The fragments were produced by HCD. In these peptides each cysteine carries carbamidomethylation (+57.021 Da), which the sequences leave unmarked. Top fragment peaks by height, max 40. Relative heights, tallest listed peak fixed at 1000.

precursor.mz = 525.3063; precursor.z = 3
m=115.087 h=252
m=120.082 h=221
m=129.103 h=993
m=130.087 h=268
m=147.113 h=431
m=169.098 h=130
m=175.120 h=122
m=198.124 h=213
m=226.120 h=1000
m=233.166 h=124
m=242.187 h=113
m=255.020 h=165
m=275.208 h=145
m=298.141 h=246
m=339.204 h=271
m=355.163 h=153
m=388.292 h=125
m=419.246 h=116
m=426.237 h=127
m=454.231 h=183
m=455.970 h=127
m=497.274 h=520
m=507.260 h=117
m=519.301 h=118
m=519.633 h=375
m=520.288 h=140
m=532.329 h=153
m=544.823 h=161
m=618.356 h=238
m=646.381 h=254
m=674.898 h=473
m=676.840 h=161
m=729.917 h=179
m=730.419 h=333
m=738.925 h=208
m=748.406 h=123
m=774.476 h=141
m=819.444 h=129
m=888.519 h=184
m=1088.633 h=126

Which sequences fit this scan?
* PQLFSLNKEELKK: 99%

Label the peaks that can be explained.
120.082 imm. F
129.103 y1-H2O
130.087 y1-NH3
147.113 y1
198.124 a2
226.120 b2
242.187 internal LK
275.208 y2
339.204 b3
388.292 y3
519.301 prec-H2O(3+)
519.633 prec-NH3(3+)
520.288 b9-H2O(2+)
544.823 y9(2+)
618.356 y10(2+)
646.381 y5
674.898 y11(2+)
729.917 y12-H2O(2+)
730.419 y12-NH3(2+)
738.925 y12(2+)
774.476 y6
888.519 y7
1088.633 y9

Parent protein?
Epidermal growth factor receptor kinase substrate 8-like protein 2 (EPS8L2, Q9H6S3), residues 656 to 668.